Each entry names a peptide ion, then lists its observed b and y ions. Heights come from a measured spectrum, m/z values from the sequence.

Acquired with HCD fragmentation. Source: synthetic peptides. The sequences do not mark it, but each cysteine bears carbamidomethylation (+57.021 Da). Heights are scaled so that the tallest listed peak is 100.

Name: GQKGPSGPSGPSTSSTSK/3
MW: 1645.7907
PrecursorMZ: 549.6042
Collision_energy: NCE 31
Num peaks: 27
147.11 5 y1
186.09 3 b2
234.14 6 y2
355.19 12 b8²⁺
371.20 5 b4
397.70 98 y8²⁺
398.70 18 b9²⁺
422.22 7 y4
426.21 28 y9²⁺
427.21 11 b10²⁺
509.26 31 y5
518.25 30 y11²⁺
519.25 8 b12²⁺
546.76 12 y12²⁺
555.29 18 b6
610.30 32 y6
612.31 87 b7
667.32 8 y15²⁺
697.34 41 y7
707.33 5 b16²⁺
794.39 100 y8
795.39 33 y17²⁺
796.39 29 b9
851.41 53 y9
853.42 33 b10
938.44 41 y10
1035.50 3 y11

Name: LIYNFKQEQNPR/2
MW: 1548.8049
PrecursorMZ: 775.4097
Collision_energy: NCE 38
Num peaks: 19
175.12 27 y1
227.18 58 b2
272.17 50 y2
386.21 15 y3
390.24 6 b3
450.24 15 y7²⁺
504.28 3 b4
514.27 41 y4
523.77 13 y8²⁺
580.79 6 y9²⁺
643.32 48 y5
651.35 5 b5
662.33 12 y10²⁺
718.87 5 y11²⁺
771.37 100 y6
899.47 75 y7
1046.54 48 y8
1160.58 42 y9
1323.64 45 y10

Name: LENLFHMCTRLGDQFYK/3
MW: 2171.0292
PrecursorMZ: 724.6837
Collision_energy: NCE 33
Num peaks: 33
147.11 42 y1
243.13 69 b2
310.18 48 y2
357.18 89 b3
457.24 11 y3
470.26 14 b4
564.30 2 y9²⁺
585.30 27 y4
617.33 5 b5
644.31 42 y10²⁺
651.81 4 b10²⁺
700.33 2 y5
708.35 2 b11²⁺
709.83 42 y11²⁺
736.86 1 b12²⁺
754.39 11 b6
757.35 8 y6
778.36 100 y12²⁺
794.37 29 b13²⁺
851.90 84 y13²⁺
858.40 44 b14²⁺
870.44 7 y7
885.43 4 b7
908.44 23 y14²⁺
931.94 18 b15²⁺
965.46 49 y15²⁺
1013.47 6 b16²⁺
1026.54 5 y8
1029.98 11 y16²⁺
1127.58 6 y9
1287.61 19 y10
1418.66 21 y11
1555.71 6 y12

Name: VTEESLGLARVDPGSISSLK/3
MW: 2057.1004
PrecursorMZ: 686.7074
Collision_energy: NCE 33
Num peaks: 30
147.11 22 y1
201.12 38 b2
260.20 13 y2
330.17 4 b3
347.23 14 y3
394.73 5 y8²⁺
434.26 23 y4
459.21 4 b4
546.24 1 b5
547.34 5 y5
579.83 3 y11²⁺
615.35 13 y12²⁺
634.38 4 y6
671.89 8 y13²⁺
691.40 6 y7
700.40 75 y14²⁺
712.87 1 b14²⁺
756.94 30 y15²⁺
788.45 100 y8
800.46 67 y16²⁺
864.98 61 y17²⁺
903.48 6 y9
929.50 84 y18²⁺
980.02 53 y19²⁺
1002.55 3 y10
1229.68 1 y12
1270.66 1 b12
1342.77 1 y13
1399.79 1 y14
1424.74 1 b14

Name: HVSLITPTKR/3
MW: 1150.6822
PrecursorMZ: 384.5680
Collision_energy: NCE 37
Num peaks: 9
175.12 96 y1
237.13 65 b2
251.16 16 y4²⁺
303.21 8 y2
324.17 29 b3
404.26 40 y3
437.25 49 b4
501.31 100 y4
550.33 10 b5

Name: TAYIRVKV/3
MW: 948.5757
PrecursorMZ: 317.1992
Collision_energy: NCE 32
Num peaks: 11
118.09 19 y1
173.09 10 b2
246.18 13 y2
307.72 3 y5²⁺
345.25 4 y3
389.25 15 y6²⁺
416.76 2 b7²⁺
424.77 4 y7²⁺
501.35 38 y4
614.43 100 y5
777.50 29 y6

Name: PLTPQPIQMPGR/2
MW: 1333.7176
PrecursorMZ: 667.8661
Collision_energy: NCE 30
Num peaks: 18
175.12 9 y1
211.14 43 b2
312.19 40 b3
329.19 9 y3
399.72 8 y7²⁺
460.23 7 y4
463.75 1 y8²⁺
512.27 34 y9²⁺
537.30 2 b5
562.80 22 y10²⁺
588.29 7 y5
701.38 2 y6
798.43 82 y7
926.49 8 y8
1006.54 2 b9
1023.54 100 y9
1124.59 20 y10
1237.67 2 y11